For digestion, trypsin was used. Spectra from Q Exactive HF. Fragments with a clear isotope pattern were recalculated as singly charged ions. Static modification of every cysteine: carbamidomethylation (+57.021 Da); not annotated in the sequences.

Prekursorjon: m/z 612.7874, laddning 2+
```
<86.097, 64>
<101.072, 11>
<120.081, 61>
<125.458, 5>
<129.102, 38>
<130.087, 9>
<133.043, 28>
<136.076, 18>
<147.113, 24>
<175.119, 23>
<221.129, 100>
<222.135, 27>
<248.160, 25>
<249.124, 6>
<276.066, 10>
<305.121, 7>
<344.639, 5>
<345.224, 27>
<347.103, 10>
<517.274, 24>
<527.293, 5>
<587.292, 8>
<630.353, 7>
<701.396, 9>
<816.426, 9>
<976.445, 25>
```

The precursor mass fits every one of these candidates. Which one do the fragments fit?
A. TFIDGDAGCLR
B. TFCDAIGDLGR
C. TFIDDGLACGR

Option: B; peptide: TFCDAIGDLGR.

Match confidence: almost certain
Fragment assignments:
mz,ion
86.097,immonium L/I
120.081,immonium F
133.043,immonium C(cam)
175.119,y1
221.129,a2
249.124,b2
276.066,CD internal
345.224,y3
347.103,CDA internal
517.274,y5
630.353,y6
701.396,y7
816.426,y8
976.445,y9